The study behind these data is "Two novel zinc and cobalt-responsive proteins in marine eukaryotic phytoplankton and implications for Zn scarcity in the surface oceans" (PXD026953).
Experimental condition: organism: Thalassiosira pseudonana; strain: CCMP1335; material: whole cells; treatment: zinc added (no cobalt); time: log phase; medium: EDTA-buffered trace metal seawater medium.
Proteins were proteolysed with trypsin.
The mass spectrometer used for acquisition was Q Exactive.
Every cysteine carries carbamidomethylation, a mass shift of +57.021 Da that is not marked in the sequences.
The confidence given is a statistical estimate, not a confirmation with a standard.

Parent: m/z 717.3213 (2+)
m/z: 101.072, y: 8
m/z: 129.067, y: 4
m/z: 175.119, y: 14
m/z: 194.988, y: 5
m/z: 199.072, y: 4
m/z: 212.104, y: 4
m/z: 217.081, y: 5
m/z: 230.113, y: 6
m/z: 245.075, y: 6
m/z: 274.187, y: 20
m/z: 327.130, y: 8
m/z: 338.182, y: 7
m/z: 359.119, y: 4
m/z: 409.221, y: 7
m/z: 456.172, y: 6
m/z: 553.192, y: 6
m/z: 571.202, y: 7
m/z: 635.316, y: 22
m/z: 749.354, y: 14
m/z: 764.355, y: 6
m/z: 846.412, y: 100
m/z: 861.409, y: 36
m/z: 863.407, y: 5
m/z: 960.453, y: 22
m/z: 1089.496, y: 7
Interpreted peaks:
- y1, 175.12
- y2, 338.18
- y3, 409.22
- y5, 635.32
- y6, 749.35
- y7, 846.41
- y8, 960.45
- y9, 1089.50
- b2, 129.07
- b3, 230.11
- b3-H2O, 212.10
- b4-H2O, 327.13
- b5-H2O, 456.17
- b6-NH3, 571.20
- a2, 101.07
- internal-TD-H2O, 199.07
- internal-TD, 217.08
- internal-DE, 245.08
- internal-DEN, 359.12
Match: AGTDENPNPEAYR [99%]
Calculated monoisotopic mass: 1432.6219 Da
Precursor error: +4.3 ppm
Bond coverage: 10 of 12
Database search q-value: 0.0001
Precursor neutral mass: 1432.628 Da
Stretches of unproven order: A1-G2, P9-E10